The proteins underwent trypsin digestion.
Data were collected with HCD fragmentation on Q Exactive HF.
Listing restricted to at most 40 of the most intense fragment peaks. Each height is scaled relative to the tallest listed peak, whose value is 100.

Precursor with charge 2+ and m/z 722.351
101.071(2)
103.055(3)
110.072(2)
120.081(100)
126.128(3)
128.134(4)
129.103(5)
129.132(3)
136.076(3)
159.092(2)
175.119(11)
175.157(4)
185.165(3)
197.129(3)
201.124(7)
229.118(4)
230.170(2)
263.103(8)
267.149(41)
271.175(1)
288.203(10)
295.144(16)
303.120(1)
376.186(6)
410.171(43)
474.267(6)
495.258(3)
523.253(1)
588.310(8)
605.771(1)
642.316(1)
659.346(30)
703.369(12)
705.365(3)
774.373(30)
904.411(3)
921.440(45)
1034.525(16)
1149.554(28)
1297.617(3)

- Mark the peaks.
  y1	175.119
y2	288.203
y4	474.267
y5	588.310
y6	659.346
y7	774.373
y8	921.440
y9	1034.525
y10	1149.554
b2	295.144
b3	410.171
b4	523.253
y2-NH3	271.175
y6-NH3	642.316
y8-NH3	904.411
a2	267.149
a4	495.258
internal DL-CO	201.124
internal DL	229.118
internal FD	263.103
internal FDL	376.186
immonium F	120.081

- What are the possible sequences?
  FFDLFDANGELR
ID confidence: 99%

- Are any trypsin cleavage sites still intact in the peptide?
  Zero.

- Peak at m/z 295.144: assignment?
  You are looking at b2 at m/z 295.144, which corresponds to the first 2 residues (FF), charge 1+.

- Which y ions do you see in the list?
  y1, y2, y4, y5, y6, y7, y8, y9 and y10.

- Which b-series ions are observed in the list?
  b2, b3 and b4.